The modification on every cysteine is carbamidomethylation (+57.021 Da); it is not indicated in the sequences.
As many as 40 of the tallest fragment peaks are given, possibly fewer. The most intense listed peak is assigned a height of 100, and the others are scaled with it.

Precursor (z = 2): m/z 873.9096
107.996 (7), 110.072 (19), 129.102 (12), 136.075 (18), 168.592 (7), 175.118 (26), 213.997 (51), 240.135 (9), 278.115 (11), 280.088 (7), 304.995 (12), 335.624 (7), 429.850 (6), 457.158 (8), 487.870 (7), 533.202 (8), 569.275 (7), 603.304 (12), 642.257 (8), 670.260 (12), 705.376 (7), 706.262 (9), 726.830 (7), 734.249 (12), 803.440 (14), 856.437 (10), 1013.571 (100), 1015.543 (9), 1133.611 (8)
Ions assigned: y1 +R at 175.118, y5 at 603.304, y7 +TV at 803.440, y9 +PL at 1013.571, b3 +GGY at 278.115, b7 at 734.249, y10-NH3 at 1133.611, y13-NH3++ at 726.830, b6-CH4SO at 533.202, b7-CH4SO at 670.260, a7 at 706.262, Imm-H at 110.072, Imm-Y at 136.075
Shortlist:
* GGYM[+15.9949]DGHPLTVAEVER, 0.90
Modifications: oxidation on M4
Elemental formula: C74H115N21O26S
Intensity explained: 59%
Cleavages seen: 5 of 15
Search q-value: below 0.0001
Protein: Large ribosomal subunit protein uL10 (rplJ, P9WHE7)
Protein positions: 107-122
Species: Mycobacterium tuberculosis
Neutral mass: 1745.805 Da
Residues whose order the peaks leave open: G1-Y3, M4-H7, P8-L9, T10-V11, A12-E15

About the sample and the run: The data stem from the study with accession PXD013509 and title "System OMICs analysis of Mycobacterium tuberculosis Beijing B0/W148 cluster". The sample derives from Mycobacterium tuberculosis. Sample details: material: cells; medium: Middlebrook 7H9 with OADC; extract: whole-cell lysate, in-gel trypsin digest. The proteins underwent trypsin digestion. MS used: Q Exactive.